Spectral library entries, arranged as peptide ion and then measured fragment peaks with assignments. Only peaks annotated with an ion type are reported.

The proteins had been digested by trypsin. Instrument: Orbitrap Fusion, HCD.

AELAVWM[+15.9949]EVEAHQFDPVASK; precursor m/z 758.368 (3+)
157.133 105 int(LA-CO)
159.092 240 W immonium
169.134 74 int(PV-CO)
171.113 59 int(AV)
173.092 523 a2
185.128 197 int(LA)
197.129 88 int(PV)
201.087 924 b2
216.134 60 y2-H2O
234.145 290 y2
242.150 50 y5-H2O++
268.165 56 int(PVA)
277.086 48 int(M[+15.9949]E)
284.196 70 int(LAV)
286.156 48 int(VW)
296.161 41 b3-H2O
305.182 372 y3
314.171 768 b3
334.121 123 int(WM[+15.9949])
355.197 57 int(PVAS)
357.213 102 a4
385.208 296 b4
463.164 99 int(WM[+15.9949]E)
484.274 55 b5
501.303 999 y5
528.219 97 int(HQFD)
562.231 97 int(VWM[+15.9949]E)
616.332 95 y6
728.855 93 y13++
763.400 165 y7
802.374 75 y14++
802.875 130 y14++ 13C
863.418 88 y15-CH4SO++
874.425 54 y8-NH3
891.454 148 y8
895.415 176 y15++
912.949 55 y16-CH4SO++
913.454 109 y16-CH4SO++ 13C
944.945 63 y16++
945.448 113 y16++ 13C
1028.516 198 y9
1099.550 122 y10
1210.579 53 y11-H2O
1228.595 152 y11
1327.663 63 y12
1328.662 64 y12 13C
1456.693 57 y13
Reliability: very high